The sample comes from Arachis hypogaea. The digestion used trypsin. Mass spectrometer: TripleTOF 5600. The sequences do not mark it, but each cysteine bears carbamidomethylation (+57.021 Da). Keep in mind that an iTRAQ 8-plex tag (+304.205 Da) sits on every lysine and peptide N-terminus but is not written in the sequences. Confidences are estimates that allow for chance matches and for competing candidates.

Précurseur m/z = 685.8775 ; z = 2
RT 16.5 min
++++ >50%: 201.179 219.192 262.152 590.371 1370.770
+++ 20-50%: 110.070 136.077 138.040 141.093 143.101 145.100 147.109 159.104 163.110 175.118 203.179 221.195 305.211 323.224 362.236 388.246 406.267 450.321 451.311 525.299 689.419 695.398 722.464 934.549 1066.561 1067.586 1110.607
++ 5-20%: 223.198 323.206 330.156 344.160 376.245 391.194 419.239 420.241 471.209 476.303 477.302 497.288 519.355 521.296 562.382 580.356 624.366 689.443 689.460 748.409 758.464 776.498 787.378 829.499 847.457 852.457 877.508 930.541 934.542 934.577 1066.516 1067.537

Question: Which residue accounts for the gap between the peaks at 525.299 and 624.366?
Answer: gap=99.067; residue=valine (V); residue mass=99.068

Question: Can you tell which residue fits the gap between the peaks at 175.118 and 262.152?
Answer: The distance between the peaks is 87.034, which fits the residue mass of serine (S), 87.032.

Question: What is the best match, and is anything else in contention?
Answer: GYVAISVDSR
Posterior probability: 99%

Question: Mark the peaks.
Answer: imm. Y 136.08; y1 175.12; y2 262.15; intact tag 305.21; b1 362.24; b2 525.30; b3 624.37; b4 695.40; b6-H2O 877.51

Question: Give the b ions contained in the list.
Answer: b1, b2, b3 and b4.

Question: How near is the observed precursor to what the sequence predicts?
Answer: Computed m/z 685.8827, giving -7.6 ppm error.

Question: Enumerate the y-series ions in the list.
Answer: y1 and y2.